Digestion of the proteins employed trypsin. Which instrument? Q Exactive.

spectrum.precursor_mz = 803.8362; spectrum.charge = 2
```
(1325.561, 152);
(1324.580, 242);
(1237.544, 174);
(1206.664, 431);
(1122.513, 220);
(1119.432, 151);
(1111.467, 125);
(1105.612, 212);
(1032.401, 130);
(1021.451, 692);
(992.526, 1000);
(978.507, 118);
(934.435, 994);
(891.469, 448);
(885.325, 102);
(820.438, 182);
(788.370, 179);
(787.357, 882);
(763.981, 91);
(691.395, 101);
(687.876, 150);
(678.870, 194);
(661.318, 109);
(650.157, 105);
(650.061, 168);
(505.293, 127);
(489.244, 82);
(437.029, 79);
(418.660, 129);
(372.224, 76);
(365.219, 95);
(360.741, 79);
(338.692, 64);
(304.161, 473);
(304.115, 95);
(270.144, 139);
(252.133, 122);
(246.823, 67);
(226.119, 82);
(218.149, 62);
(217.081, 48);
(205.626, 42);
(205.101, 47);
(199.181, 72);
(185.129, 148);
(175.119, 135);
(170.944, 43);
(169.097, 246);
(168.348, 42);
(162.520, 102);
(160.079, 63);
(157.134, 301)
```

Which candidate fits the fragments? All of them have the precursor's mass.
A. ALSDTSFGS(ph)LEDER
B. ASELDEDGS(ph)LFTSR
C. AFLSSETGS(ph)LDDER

Option A, ALSDTSFGS(ph)LEDER.

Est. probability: 0.99
Interpreted peaks: {"157.134": "a2", "175.119": "y1", "185.129": "b2", "217.081": "internal DT", "304.115": "internal SDT", "304.161": "y2", "661.318": "y5", "787.357": "y7-H3PO4", "885.325": "y7", "934.435": "y8-H3PO4", "1021.451": "y9-H3PO4", "1032.401": "y8", "1119.432": "y9", "1122.513": "y10-H3PO4", "1237.544": "y11-H3PO4", "1324.580": "y12-H3PO4"}